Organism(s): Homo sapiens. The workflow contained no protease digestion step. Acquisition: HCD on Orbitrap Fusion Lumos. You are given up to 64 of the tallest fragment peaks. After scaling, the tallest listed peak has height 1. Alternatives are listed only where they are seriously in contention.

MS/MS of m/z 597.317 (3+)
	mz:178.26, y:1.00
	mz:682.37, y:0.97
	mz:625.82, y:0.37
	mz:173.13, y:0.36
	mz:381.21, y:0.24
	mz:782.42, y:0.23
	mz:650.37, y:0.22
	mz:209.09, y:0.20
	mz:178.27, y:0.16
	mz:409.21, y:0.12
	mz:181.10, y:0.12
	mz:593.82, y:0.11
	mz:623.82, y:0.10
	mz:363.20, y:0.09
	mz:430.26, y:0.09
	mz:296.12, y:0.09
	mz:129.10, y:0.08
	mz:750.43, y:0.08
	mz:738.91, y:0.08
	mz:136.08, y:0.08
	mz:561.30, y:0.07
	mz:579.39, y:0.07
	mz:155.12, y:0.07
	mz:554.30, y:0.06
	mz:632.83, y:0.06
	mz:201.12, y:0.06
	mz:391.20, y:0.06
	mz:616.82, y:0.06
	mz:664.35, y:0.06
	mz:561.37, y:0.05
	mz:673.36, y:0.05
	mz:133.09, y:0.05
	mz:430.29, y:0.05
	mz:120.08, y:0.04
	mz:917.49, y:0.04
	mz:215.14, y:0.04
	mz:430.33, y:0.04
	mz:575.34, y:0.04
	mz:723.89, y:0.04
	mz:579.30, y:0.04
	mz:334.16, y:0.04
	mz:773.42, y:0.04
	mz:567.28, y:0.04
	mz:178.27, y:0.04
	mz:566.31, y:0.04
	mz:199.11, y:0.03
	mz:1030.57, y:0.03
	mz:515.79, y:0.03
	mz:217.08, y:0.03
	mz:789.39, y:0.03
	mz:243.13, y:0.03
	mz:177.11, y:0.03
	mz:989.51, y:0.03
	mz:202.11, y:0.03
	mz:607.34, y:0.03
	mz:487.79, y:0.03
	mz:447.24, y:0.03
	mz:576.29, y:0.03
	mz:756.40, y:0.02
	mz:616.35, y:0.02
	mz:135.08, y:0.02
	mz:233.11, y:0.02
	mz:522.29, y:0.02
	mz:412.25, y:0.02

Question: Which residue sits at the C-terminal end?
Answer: V, valine.

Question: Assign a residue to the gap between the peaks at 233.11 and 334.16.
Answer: The gap comes to 101.05. The residue that fits is threonine (T), residue mass 101.05.

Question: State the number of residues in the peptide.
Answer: Length: 16 residues.

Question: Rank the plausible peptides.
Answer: EPSILEM(+15.99)SRGVKLTDV
Match probability: 99%

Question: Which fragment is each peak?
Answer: 199.11 a2+, 209.09 b2-H2O+, 233.11 y2+, 296.12 b3-H2O+, 334.16 y3+, 409.21 b4-H2O+, 447.24 y4+, 487.79 y9++, 522.29 b5-H2O+, 554.30 y15+++, 561.30 y10++, 575.34 y5+, 593.82 y11-CH4SO++, 616.82 y11-H2O++, 625.82 y11++, 650.37 y12-CH4SO++, 673.36 y12-H2O++, 682.37 y12++, 738.91 y13++, 750.43 y14-CH4SO++, 773.42 y14-H2O++, 782.42 y14++